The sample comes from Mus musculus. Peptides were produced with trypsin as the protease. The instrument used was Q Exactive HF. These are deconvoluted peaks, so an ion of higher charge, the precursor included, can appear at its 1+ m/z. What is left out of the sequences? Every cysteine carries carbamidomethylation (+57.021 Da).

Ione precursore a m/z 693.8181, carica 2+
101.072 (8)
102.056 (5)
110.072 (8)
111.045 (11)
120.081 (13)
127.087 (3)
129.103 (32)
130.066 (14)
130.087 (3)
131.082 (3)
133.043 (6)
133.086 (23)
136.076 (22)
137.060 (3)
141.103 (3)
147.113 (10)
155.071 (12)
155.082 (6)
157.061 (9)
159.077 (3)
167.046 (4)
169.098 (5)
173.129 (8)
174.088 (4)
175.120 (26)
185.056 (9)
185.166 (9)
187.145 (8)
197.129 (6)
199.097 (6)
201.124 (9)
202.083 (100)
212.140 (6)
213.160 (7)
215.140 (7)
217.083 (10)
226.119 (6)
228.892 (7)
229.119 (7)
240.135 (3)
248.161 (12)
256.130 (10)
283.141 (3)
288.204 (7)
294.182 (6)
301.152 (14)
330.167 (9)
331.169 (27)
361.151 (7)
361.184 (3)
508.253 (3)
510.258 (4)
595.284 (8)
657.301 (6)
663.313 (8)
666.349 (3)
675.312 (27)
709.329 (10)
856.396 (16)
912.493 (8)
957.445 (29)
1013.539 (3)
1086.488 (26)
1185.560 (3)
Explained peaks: y1 (175.120), y3 (361.184), y4 (508.253), y5 (595.284), y6 (709.329), y7 (856.396), y8 (957.445), y9 (1086.488), y10 (1185.560), b2 (202.083), b3 (301.152), b2-17 (185.056), b3-18 (283.141), a2 (174.088), VET internal (330.167), immonium E (102.056), immonium F (120.081)
Candidates:
1. SNVETFNSFADR (near certain, 99%)
PTMs: none
Formula: C59H87N17O22
Calculated monoisotopic mass: 1385.6212 Da
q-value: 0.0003
Source protein: TATA box-binding protein-associated factor RNA polymerase I subunit A (Taf1a, P97357)
Observed mass: 1385.622 Da